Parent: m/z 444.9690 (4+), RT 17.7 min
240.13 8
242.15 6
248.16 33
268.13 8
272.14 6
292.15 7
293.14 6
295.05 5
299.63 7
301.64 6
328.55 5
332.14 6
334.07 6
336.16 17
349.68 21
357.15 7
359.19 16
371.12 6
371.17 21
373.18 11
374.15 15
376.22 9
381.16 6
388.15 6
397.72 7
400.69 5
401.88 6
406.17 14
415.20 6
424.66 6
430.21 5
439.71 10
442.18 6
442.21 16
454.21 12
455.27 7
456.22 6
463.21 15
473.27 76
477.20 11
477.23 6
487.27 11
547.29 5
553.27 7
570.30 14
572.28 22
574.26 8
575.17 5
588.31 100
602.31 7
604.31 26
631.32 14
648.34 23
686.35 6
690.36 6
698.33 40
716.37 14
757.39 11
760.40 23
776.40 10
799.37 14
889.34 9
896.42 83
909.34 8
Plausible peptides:
1. MHHAPPPIPTDHAAER (prob. 99%)
Formula: C77H117N25O22S | Calculated monoisotopic mass: 1775.8526 Da | Mass error: -3.2 ppm | Matched intensity: 25% | Measured neutral mass: 1775.847 Da | Specificity: one end was not made by the enzyme | Order taken from the database: M1-H3, P7-I8, H12-R16
Labelled peaks: y5(2+) at 292.15, b6(2+) at 336.16, b3-18 at 388.15, y11(3+) at 401.88, b3 at 406.17, y8-18(2+) at 439.71, b4 at 477.20, b5 at 574.26, y11(2+) at 602.31, y13(2+) at 686.35, y6 at 698.33, y7 at 799.37, y8 at 896.42

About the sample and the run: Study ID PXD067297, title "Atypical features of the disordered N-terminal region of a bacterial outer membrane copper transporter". Material from Caulobacter vibrioides NA1000 was analysed. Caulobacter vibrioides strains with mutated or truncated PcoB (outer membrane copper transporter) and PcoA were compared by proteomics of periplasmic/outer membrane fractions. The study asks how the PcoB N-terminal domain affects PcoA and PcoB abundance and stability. The sample: strain: NA1000; medium: PYE. enzyme=trypsin. Instrument | timsTOF Pro.